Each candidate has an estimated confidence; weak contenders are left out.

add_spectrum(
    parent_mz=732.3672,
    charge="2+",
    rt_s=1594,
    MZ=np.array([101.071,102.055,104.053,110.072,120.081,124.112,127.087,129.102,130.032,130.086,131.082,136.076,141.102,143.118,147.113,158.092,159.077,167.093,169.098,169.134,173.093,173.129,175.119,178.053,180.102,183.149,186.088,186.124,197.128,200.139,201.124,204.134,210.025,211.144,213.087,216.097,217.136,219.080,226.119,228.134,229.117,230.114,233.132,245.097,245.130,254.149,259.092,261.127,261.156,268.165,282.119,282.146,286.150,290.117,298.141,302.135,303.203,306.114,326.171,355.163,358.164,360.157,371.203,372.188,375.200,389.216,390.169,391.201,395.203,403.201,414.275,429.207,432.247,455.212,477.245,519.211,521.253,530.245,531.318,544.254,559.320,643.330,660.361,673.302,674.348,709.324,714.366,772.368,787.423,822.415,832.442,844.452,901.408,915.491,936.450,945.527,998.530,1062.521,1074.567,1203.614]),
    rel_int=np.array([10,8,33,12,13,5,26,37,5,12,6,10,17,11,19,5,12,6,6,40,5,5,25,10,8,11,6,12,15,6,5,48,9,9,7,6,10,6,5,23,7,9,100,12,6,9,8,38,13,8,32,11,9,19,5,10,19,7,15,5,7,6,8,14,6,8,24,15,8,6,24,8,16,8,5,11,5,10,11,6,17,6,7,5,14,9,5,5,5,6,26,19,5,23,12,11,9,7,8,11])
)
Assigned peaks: imm E = 102.055, imm M = 104.053, y1-18 = 129.102, y1-17 = 130.086, y1 = 147.113, y2-18 = 186.124, b2-64 = 197.128, y2 = 204.134, a2 = 233.132, b2 = 261.127, int(TAE) = 302.135, y3 = 303.203, b3-64 = 326.171, int(EVE) = 358.164, b3 = 390.169, y4 = 432.247, b4-64 = 455.212, b4 = 519.211, y5 = 531.318, y6-17 = 643.330, y6 = 660.361, y7-17 = 714.366, y8 = 832.442, y9 = 945.527, y10 = 1074.567, y11 = 1203.614
What it could be:
#1 M(ox)IEEITAEVEVGK 0.99
Mods: oxidation on M1; Calculated mass: 1462.7225 Da; Mass error: -1.8 ppm; Matched intensity: 40%; Backbone bonds with an ion: 10 of 12; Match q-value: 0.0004; Order not fixed by the main ion series: M1-I2, T6-A7

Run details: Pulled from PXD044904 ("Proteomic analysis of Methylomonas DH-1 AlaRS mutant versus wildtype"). The sample was obtained from Methylomonas sp. Recorded for this sample: strain: DH-1; material: cells; medium: nitrate mineral salts medium with 20% methane. The proteins were cleaved with trypsin. Precursors were fragmented using HCD; instrument: Q Exactive Plus.